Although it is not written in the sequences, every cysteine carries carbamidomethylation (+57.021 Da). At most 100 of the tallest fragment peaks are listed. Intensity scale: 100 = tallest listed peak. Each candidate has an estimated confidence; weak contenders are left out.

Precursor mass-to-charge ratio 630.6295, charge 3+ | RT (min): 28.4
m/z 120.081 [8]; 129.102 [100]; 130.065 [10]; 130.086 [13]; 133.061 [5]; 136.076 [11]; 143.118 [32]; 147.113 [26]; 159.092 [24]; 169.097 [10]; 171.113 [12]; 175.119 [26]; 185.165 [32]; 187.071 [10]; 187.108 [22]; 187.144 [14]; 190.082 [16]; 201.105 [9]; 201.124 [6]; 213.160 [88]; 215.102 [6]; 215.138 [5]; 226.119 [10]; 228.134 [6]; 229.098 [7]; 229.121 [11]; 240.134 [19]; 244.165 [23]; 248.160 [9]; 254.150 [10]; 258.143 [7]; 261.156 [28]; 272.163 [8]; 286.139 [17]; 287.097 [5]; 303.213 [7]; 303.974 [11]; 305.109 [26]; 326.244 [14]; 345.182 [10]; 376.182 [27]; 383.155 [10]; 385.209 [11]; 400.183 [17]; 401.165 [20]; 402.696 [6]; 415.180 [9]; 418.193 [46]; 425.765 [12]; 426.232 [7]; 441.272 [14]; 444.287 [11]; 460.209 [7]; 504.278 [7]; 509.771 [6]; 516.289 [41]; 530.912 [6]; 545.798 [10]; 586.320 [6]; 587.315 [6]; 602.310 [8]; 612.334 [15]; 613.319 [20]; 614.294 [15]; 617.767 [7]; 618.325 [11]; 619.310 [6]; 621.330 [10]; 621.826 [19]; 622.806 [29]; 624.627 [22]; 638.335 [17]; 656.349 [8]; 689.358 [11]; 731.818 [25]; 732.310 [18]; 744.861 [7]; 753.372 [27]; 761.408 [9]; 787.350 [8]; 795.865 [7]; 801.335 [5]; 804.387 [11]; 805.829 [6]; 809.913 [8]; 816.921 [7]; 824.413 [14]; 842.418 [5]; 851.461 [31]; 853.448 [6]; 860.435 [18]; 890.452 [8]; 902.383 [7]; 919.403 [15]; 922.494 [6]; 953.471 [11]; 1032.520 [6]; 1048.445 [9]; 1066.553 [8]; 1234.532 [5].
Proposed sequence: EGIKPMWEDDANKN[+0.9840]GGK
Confidence: 0.99
Not ruled out: -
Elemental formula: C80H124N22O29S
Matched intensity: 33%
Backbone bonds with an ion: 13 of 16
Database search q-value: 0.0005
From protein: Eukaryotic translation initiation factor 4E type 2 (EIF4E2, O60573)
Precursor neutral mass: 1888.867 Da
Fragment matches: 147.113 [y1], 261.156 [y3], 376.182 [y4], 504.278 [y5], 618.325 [y6], 689.358 [y7], 345.182 [y7++], 804.387 [y8], 402.696 [y8++], 919.403 [y9], 460.209 [y9++], 1048.445 [y10], 1234.532 [y11], 617.767 [y11++], 731.818 [y13++], 795.865 [y14++], 530.912 [y14+++], 187.071 [b2], 656.349 [b6], 842.418 [b7], 129.102 [y1-H2O], 130.086 [y1-NH3], 187.108 [y2-NH3], 787.350 [y8-NH3], 902.383 [y9-NH3], 254.150 [b5-H2O++], 638.335 [b6-H2O], 824.413 [b7-H2O], 272.163 [a3], 624.627 [parent-H2O+++], 415.180 [internal PMW], 159.092 [imm. W]

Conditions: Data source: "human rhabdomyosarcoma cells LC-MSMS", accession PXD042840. The analysed material came from Homo sapiens. Recorded for this sample: strain: RD cell line; EV-A71 strain H; material: cells; medium: DMEM with 2% FBS; treatment: EV-A71 infection + vehicle (PBS); dose: MOI 0.01; time: 24 h. Digest: trypsin. The fragmentation method was HCD, and the measurements were made on Q Exactive HF.